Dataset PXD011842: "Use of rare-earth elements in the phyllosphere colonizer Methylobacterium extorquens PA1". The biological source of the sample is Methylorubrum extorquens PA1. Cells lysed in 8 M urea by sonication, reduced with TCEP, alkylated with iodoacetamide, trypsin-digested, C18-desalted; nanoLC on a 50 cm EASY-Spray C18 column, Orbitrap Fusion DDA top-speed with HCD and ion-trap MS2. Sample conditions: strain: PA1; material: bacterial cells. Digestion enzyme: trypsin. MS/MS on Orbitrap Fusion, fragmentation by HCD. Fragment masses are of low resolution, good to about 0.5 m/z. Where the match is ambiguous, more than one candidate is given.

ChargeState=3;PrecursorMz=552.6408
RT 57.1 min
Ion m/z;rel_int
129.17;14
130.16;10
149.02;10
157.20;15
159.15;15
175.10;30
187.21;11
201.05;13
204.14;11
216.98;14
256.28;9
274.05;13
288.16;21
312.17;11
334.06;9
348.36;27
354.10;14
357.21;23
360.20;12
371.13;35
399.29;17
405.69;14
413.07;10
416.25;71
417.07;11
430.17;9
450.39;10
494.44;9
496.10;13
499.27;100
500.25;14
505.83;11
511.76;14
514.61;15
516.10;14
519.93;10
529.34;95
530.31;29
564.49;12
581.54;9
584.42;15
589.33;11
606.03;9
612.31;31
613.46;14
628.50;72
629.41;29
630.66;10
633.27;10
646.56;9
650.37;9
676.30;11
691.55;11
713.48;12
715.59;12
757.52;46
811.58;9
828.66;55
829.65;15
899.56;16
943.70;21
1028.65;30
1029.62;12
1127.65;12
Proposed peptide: RVN[Deamidated]QLTDAEVLQIR
Confidence: good
Other possibilities: none
Chemical formula: C70H122N22O24; Monoisotopic mass: 1654.9002 Da; Intensity explained: 67%; Protein: Small ribosomal subunit protein uS13 (rpsM, A9W4R8); Residues: 44-57
Explained peaks: 157.20 [y1-H2O], 175.10 [y1], 256.28 [b2], 288.16 [y2], 357.21 [b6++], 371.13 [b3], 399.29 [y3-NH3], 416.25 [y3], 417.07 [y3 iso1], 450.39 [b8++], 499.27 [b4], 500.25 [b4 iso1], 529.34 [y4], 530.31 [y4 iso1], 564.49 [b10++], 612.31 [b5], 613.46 [b5 iso1], 628.50 [y5], 629.41 [y5 iso1], 713.48 [b6], 757.52 [y6], 828.66 [y7], 829.65 [y7 iso1], 899.56 [b8], 943.70 [y8], 1028.65 [b9], 1029.62 [b9 iso1], 1127.65 [b10]